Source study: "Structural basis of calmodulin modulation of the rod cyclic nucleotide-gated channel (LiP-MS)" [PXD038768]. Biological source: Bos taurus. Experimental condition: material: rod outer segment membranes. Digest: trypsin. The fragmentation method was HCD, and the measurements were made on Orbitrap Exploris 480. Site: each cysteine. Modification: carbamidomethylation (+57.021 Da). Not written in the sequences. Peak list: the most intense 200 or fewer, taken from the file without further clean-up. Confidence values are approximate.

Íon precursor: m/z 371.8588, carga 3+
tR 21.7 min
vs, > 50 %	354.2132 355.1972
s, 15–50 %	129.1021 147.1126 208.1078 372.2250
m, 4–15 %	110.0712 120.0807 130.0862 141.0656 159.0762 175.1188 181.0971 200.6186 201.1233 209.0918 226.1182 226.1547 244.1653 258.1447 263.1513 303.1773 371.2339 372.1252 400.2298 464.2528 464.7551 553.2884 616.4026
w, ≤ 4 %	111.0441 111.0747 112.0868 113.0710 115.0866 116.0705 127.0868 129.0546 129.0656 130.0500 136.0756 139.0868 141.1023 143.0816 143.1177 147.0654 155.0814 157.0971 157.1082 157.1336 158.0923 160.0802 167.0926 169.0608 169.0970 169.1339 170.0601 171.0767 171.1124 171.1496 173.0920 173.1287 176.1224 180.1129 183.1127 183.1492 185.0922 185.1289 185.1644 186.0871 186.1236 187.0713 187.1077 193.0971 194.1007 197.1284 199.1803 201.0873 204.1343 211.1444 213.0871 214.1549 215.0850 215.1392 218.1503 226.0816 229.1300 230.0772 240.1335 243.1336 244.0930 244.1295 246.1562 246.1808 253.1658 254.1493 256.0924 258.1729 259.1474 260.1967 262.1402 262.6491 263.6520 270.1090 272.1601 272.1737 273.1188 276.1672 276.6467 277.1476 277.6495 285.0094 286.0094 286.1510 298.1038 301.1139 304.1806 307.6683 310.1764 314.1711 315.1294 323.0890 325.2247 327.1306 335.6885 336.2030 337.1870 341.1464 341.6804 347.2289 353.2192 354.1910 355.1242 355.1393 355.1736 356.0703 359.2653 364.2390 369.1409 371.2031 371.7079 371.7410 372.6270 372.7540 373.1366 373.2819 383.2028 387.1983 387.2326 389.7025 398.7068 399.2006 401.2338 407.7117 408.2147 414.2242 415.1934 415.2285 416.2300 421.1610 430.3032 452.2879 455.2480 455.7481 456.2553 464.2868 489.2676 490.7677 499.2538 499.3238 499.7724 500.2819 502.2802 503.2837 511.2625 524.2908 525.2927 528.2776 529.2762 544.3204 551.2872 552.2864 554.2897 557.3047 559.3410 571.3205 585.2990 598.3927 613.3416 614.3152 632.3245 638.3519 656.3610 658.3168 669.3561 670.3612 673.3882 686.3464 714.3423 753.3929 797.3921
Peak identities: y1 +R 175.1188 | y2 +A 246.1562 | y3 +G 303.1773 | y4 +P 400.2298 | y4^2 200.6186 | y6 +EE 658.3168 | y7^2 +R 407.7117 | y8^2 +I 464.2528 | y9^2 +A 499.7724 | b2 +DA 187.0713 | b5 +IRE 585.2990 | b6 +E 714.3423 | y1-H2O 157.1082 | y1-NH3 158.0923 | y2-NH3 229.1300 | y3-NH3 286.1510 | y4-NH3 383.2028 | y5-H2O 511.2625 | y7-NH3 797.3921 | y7-H2O^2 398.7068 | y7-NH3^2 399.2006 | y8-H2O^2 455.2480 | y9-H2O^2 490.7677 | b2-H2O 169.0608 | a2 159.0762 | a3 272.1601 | a5 557.3047 | a6 686.3464 | immonium R-NH3 112.0868 | a2+i 160.0802 | y1+i 176.1224 | y3+i 304.1806 | y4+i 401.2338 | y7^2+i 408.2147 | y8-H2O^2+i 455.7481 | y8^2+i 464.7551
Candidates, best first:
  DAIREEPGAR | 99%
PTMs: none
Theoretical neutral mass: 1112.5574 Da
Intensity explained: 16%
Organism: Bos taurus
Precursor neutral mass: 1112.555 Da
Cleavage: one end was not made by the enzyme